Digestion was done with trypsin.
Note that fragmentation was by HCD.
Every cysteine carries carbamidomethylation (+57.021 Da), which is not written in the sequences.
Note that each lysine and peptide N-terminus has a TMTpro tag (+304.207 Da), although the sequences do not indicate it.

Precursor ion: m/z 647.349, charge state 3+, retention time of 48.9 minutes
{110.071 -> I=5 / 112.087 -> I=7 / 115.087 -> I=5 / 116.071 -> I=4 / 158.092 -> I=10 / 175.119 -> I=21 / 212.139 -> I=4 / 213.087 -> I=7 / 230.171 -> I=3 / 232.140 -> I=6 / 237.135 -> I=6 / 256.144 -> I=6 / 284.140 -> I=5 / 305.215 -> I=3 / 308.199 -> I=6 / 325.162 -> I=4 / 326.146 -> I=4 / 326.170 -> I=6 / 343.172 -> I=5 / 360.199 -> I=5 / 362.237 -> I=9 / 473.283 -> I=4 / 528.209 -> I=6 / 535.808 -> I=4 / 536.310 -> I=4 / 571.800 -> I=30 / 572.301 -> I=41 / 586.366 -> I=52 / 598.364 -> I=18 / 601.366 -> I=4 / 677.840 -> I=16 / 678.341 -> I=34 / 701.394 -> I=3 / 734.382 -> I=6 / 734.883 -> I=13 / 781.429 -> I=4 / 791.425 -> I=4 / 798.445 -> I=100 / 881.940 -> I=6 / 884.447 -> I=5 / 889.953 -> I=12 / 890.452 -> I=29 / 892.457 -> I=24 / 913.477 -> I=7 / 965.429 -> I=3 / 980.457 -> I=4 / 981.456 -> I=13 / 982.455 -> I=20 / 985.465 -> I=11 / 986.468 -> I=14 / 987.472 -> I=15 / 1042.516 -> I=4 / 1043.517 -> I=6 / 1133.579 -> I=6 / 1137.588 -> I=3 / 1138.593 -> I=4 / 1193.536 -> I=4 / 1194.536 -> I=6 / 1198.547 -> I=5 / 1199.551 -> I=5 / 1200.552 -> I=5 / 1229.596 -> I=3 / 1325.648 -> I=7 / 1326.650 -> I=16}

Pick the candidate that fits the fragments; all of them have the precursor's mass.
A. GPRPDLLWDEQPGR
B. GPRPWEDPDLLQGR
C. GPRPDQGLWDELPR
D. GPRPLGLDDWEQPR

It's B: GPRPWEDPDLLQGR. Counting the matched b and y ions gives 5 for A, 15 for B, 4 for C and 4 for D.

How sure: 99%
Explained peaks:
m/z 175.119: y1
m/z 232.140: y2
m/z 360.199: y3
m/z 473.283: y4
m/z 586.366: y5
m/z 701.394: y6
m/z 798.445: y7
m/z 913.477: y8
m/z 1042.516: y9
m/z 1325.648: y11
m/z 362.237: b1
m/z 308.199: b3(2+)
m/z 571.800: b7(2+)
m/z 677.840: b9(2+)
m/z 734.382: b10(2+)
m/z 158.092: y1-NH3
m/z 343.172: y3-NH3
m/z 598.364: b3-NH3
m/z 213.087: int(DP)
m/z 256.144: int(PW-CO)
m/z 284.140: int(PW)
m/z 326.170: int(PDL)
m/z 528.209: int(PWED)
m/z 112.087: immonium R-NH3
m/z 305.215: tag ion
m/z 572.301: b7(2+)+i
m/z 1043.517: y9+i